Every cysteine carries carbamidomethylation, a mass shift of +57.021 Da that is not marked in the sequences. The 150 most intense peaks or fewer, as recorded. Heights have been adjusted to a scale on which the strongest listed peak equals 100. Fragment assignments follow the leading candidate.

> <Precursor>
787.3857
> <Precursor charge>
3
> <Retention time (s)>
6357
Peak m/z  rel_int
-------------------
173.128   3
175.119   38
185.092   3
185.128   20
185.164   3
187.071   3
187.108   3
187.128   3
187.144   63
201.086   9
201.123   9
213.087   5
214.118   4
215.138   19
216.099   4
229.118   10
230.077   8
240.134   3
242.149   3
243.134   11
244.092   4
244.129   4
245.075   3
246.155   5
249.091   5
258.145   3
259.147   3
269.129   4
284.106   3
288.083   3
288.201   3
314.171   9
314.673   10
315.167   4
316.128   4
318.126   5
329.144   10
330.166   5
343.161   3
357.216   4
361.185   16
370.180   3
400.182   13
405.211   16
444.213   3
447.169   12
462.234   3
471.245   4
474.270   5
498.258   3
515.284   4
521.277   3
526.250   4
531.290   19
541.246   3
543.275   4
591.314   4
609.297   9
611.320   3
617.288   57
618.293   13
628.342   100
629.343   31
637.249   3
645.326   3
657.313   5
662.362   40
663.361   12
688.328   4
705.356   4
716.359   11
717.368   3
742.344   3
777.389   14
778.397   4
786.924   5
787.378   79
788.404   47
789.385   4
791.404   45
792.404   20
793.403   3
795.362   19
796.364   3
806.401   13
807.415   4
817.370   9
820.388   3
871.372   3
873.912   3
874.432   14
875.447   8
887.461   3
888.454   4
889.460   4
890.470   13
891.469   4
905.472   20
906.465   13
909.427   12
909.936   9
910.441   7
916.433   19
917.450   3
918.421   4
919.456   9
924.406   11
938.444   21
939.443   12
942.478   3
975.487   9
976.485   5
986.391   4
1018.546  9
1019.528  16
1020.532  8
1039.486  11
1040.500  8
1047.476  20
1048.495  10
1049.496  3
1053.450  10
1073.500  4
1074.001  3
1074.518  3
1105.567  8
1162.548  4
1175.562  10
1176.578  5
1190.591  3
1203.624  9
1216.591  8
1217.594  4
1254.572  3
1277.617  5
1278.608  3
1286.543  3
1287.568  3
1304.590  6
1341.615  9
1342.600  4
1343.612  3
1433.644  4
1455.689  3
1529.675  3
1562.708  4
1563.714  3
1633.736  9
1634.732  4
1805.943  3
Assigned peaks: 175.119 -> y1 +R, 405.211 -> y3 +TE, 617.288 -> y5 +PD, 716.359 -> y6 +V, 916.433 -> y8 +EA, 1047.476 -> y9 +M, 1175.562 -> y10 +K, 1433.644 -> y12 +EE, 1562.708 -> y13 +E, 1633.736 -> y14 +A, 817.370 -> y14^2, 873.912 -> y15^2 +I, 909.427 -> y16^2 +A, 1073.500 -> y19^2 +DNV, 215.138 -> b2 +TL, 330.166 -> b3 +D, 444.213 -> b4 +N, 543.275 -> b5 +V, 1287.568 -> y11-NH3, 526.250 -> b5-NH3, 1039.486 -> b10-NH3, 187.144 -> a2, 515.284 -> a5, 787.378 -> parent^3, 314.171 -> internal-IAE, 329.144 -> internal-DNV, 343.161 -> internal-LDN, 400.182 -> internal-DNVA, 618.293 -> y5 13C, 717.368 -> y6 13C, 909.936 -> y16^2 13C, 910.441 -> y16^2 13C2, 1074.001 -> y19^2 13C, 1563.714 -> y13 13C, 1634.732 -> y14 13C
Peptide: TLDNVAIAEEEKMEAVPDTER
ID confidence: good, 90%
Competing matches: nothing close
Mass error: +5.9 ppm
Explained intensity: 34%
Bond coverage: 15 of 20
Source protein: (E3-independent) E2 ubiquitin-conjugating enzyme UBE2O (Ube2o, Q6ZPJ3)
Neutral mass: 2359.135 Da
Residues whose order the peaks leave open: T1-L2, E14-A15, P17-D18, T19-E20

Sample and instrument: The sample under study is from Mus musculus. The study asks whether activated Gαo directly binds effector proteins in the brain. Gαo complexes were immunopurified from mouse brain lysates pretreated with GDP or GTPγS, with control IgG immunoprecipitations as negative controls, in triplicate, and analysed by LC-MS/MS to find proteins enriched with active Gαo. Conditions of this sample: material: whole brain lysate immunoprecipitate; treatment: anti-Gαo IP, GTPγS; dose: 100 µM nucleotide; extract: gel plug in-gel tryptic digest. Enzymatic digestion was performed using trypsin. The instrument in this experiment was Q Exactive Plus; ions were fragmented by HCD.